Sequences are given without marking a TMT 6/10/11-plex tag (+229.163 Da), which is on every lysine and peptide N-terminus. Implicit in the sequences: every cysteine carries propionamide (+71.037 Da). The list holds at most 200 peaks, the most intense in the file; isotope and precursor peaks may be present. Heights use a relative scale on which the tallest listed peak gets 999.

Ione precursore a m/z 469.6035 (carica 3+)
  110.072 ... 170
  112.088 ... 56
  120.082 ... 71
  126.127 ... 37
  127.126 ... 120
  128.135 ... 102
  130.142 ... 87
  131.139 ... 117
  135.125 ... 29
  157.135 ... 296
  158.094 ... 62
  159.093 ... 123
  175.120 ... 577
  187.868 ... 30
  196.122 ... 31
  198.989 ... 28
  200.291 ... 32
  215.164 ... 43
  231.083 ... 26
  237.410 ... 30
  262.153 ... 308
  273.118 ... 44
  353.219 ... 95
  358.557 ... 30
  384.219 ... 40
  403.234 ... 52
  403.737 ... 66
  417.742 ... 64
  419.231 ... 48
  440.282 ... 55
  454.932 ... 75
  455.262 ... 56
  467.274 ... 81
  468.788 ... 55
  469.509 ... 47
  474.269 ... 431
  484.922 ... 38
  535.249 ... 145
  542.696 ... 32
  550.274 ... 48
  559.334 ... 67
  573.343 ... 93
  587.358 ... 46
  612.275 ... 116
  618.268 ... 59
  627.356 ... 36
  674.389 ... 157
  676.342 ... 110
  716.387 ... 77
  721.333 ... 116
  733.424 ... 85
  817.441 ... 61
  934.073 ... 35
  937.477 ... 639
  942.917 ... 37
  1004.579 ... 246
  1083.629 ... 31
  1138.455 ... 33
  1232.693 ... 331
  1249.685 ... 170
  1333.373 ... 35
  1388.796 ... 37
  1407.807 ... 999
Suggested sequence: RAFETVAIDR, 60%; alternatively RAFETVALDR, 35%
Observed mass: 1405.789 Da
Interpreted peaks (top candidate):
175.12 → y(1)
403.23 → y(3)
474.27 → y(4)
573.34 → y(5)
674.39 → y(6)
733.42 → b(4)
417.74 → b(5)++
467.27 → b(6)++
1004.58 → b(7)
559.33 → b(8)++
1232.69 → b(9)
158.09 → y(1)-NH3
273.12 → y(2)-NH3
440.28 → b(2)-NH3
587.36 → b(3)-NH3
817.44 → b(5)-NH3
112.09 → immonium R-NH3
120.08 → immonium F
126.13 → reporter
127.13 → reporter
128.14 → reporter
130.14 → reporter
131.14 → reporter

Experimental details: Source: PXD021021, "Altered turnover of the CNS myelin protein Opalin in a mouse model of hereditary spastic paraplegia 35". Organism of origin: Mus musculus. The digestion used trypsin. What were the spectra measured on? LTQ Orbitrap Velos. Charge deconvolution was applied to those fragments whose charge was readable.